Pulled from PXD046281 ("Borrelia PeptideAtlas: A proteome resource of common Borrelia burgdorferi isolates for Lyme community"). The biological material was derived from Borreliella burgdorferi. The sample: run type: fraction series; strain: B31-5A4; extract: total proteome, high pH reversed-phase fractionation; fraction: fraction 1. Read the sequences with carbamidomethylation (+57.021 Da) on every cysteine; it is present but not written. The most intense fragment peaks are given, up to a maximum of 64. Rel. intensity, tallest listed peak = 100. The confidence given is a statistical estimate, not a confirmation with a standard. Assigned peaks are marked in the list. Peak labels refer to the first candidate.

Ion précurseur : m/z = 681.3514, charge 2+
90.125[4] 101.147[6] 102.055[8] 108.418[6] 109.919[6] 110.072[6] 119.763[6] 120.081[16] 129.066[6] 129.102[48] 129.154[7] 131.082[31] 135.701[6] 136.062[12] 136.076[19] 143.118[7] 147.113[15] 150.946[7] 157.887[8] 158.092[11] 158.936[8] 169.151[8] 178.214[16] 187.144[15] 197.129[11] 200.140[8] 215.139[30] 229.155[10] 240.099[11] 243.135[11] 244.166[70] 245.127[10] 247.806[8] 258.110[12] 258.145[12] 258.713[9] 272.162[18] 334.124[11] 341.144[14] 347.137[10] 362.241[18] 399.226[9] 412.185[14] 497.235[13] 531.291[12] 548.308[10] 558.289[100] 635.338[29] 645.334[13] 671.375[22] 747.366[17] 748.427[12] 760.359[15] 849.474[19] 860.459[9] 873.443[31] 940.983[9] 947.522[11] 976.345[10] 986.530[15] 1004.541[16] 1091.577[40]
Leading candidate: no confident match
Observed mass: 1360.688 Da